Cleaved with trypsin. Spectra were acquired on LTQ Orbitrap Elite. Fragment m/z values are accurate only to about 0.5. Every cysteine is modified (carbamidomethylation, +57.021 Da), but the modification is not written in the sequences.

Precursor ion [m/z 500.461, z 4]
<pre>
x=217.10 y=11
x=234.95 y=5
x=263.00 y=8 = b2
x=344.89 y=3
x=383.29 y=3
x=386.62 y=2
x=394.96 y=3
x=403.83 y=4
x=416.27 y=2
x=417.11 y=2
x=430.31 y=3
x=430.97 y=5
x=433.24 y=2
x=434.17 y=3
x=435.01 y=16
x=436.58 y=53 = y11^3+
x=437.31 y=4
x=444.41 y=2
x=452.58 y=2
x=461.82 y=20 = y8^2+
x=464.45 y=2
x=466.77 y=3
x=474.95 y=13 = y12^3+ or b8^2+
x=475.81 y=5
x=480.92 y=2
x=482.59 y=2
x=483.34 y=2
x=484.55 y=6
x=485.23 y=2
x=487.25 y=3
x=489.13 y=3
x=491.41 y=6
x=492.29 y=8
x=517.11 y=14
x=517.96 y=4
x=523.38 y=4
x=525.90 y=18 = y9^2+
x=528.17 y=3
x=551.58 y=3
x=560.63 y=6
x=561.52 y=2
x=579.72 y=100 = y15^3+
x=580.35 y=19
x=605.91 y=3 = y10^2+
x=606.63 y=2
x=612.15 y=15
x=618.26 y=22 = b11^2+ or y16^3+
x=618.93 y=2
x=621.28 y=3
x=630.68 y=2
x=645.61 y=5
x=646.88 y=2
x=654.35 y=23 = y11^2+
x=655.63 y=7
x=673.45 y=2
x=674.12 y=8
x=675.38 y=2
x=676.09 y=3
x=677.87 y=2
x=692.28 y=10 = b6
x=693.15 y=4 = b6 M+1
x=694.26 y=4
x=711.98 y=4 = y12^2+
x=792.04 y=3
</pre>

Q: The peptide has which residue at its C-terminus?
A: R, that is, arginine.

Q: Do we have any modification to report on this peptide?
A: Nope.

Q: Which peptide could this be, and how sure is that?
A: FDGPCDPCQGTHHDLSR [0.99]

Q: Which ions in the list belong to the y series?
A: y8, y9, y10, y11, y12 and y15.